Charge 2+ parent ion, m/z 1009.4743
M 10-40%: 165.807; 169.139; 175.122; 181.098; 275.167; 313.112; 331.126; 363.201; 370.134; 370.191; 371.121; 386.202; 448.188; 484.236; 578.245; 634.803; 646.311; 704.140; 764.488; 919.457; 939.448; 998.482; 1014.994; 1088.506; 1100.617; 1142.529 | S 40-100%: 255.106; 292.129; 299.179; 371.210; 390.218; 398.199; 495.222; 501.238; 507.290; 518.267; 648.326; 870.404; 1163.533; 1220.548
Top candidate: LASGGPVDTGPEYQQEVDR, high
PTMs: none
Calculated mass: 2016.9389 Da
Error: -2.4 ppm
Share of listed intensity explained: 28%
Bond coverage: 6 of 18
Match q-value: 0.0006
Protein's organism: Rattus norvegicus
Measured neutral mass: 2016.934 Da
Order not shown by the fragments: L1-G5, P6-T9, P11-Q14, E16-D18
Marked peaks: 175.122 -> y1+, 371.210 -> y3-H2O+, 386.202 -> b5+, 501.238 -> y4-NH3+, 518.267 -> y4+, 646.311 -> y5+, 1163.533 -> y9+, 1220.548 -> y10+

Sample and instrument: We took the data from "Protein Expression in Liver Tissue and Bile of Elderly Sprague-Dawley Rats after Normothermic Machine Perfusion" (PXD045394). Sampled organism(s): Rattus norvegicus. Sample details: strain: Sprague-Dawley; material: liver tissue. Digestion of the proteins employed trypsin. MS instrument: impact II.